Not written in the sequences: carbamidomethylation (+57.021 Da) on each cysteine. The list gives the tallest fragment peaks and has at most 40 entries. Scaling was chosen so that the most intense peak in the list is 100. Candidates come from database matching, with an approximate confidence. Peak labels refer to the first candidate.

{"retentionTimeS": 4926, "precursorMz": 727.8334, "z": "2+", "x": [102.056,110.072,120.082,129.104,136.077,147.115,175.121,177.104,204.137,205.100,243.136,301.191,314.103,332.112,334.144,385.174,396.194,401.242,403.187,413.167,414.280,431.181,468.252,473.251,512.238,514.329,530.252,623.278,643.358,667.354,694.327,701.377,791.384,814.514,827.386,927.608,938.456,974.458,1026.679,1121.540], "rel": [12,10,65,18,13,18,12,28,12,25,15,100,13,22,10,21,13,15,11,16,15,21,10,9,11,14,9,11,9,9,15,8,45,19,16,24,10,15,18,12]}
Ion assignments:
immonium E: 102.056
immonium F: 120.082
y1-H2O+: 129.104
y1+: 147.115
a2+: 177.104
b2+: 205.100
b3+: 334.144
y4+: 468.252
y6+: 667.354
y7+: 827.386
y8+: 974.458
y9+: 1121.540
Ranked matches:
1) GFEFFCAQSFSK [secure, 99%]
PTMs: only the fixed ones
Formula: C68H91N15O19S
Calculated monoisotopic mass: 1453.6336 Da
Precursor mass error: +12.8 ppm
Backbone bonds with an ion: 7 of 11
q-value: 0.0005
From protein: Aspartate aminotransferase, cytoplasmic (GOT1, P17174)
Location: 248-259
Precursor neutral mass: 1453.652 Da
Residues the ladder does not order: G1-F2, A7-Q8, S9-S11

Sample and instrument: Sample source (organism): Homo sapiens. Proteins were proteolysed with trypsin. Measured on Q Exactive (HCD).